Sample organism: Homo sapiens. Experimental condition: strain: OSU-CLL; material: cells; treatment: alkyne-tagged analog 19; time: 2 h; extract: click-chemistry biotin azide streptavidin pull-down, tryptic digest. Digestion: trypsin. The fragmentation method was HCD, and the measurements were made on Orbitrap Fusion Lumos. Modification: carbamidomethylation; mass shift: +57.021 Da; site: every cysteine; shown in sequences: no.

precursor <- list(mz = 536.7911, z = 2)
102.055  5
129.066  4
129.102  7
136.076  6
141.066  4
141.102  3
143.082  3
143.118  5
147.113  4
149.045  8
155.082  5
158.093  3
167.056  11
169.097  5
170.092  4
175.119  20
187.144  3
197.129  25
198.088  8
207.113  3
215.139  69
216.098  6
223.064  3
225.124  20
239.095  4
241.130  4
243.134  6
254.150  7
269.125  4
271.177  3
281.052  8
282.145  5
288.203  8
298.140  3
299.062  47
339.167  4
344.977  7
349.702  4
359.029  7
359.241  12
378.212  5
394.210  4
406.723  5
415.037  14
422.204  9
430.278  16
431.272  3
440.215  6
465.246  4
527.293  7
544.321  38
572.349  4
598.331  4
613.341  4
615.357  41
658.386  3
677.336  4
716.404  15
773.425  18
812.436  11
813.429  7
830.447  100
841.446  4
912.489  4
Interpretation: ELGGTANAALR (99%)
Elemental formula: C44H77N15O16
Theoretical neutral mass: 1071.5673 Da
Error: +0.3 ppm
Bonds covered: 9 of 10
From protein: Regulator of G-protein signaling 14 (RGS14, O43566)
Measured neutral mass: 1071.568 Da
Labelled peaks:
a1: 102.055
int(AA): 143.082
y1-NH3: 158.093
y1: 175.119
int(GGT-H2O): 198.088
a2: 215.139
int(GGT): 216.098
b2-H2O: 225.124
b2: 243.134
y2-NH3: 271.177
b3-H2O: 282.145
y2: 288.203
b4-H2O: 339.167
y7-H2O++: 349.702
y3: 359.241
y8-H2O++: 378.212
y9-H2O++: 406.723
y4: 430.278
b5-H2O: 440.215
y5-NH3: 527.293
y5: 544.321
y6-NH3: 598.331
y6: 615.357
y7: 716.404
y8: 773.425
y9-H2O: 812.436
y9-NH3: 813.429
y9: 830.447